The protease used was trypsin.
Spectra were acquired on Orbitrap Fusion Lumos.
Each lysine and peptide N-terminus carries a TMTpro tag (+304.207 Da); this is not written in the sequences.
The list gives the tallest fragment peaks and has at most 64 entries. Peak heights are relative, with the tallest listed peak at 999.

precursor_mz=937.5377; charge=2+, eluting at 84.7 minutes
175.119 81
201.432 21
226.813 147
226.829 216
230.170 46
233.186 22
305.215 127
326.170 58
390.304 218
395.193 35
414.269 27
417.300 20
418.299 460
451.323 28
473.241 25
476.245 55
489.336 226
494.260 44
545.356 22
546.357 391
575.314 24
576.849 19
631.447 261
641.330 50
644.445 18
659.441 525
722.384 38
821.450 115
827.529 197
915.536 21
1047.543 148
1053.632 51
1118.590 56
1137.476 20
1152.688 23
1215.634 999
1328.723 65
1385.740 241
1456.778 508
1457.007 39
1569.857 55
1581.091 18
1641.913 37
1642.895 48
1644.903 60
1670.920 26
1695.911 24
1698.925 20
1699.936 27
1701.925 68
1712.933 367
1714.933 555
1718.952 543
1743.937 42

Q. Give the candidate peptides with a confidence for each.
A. IAGLPAPEVFVTAER
Assignment confidence: 99%
Not ruled out: none

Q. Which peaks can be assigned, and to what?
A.
- y1 +R, 175.119
- y4 +TAE, 476.245
- y5 +V, 575.314
- y6 +F, 722.384
- y7 +V, 821.450
- y9 +PE, 1047.543
- y10 +A, 1118.590
- y11 +P, 1215.634
- y12 +L, 1328.723
- y13 +G, 1385.740
- y14 +A, 1456.778
- b1 +I, 418.299
- b2 +A, 489.336
- b3 +G, 546.357
- b4 +L, 659.441
- b6 +PA, 827.529
- b8 +PE, 1053.632
- b9 +V, 1152.688
- a1, 390.304
- a4, 631.447
- internal-PEV, 326.170
- internal-PAPE, 395.193
- internal-PEVF, 473.241
- internal-PAPEV, 494.260
- internal-PAPEVF, 641.330
- whole tag, 305.215

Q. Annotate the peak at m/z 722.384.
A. You are looking at y6 at m/z 722.384, which corresponds to the last 6 residues (FVTAER), charge 1+.

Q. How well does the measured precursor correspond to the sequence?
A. The calculated m/z equals 937.5390; accordingly, the error equals -1.4 ppm.

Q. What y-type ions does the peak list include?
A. y1, y4, y5, y6, y7, y9, y10, y11, y12, y13 and y14.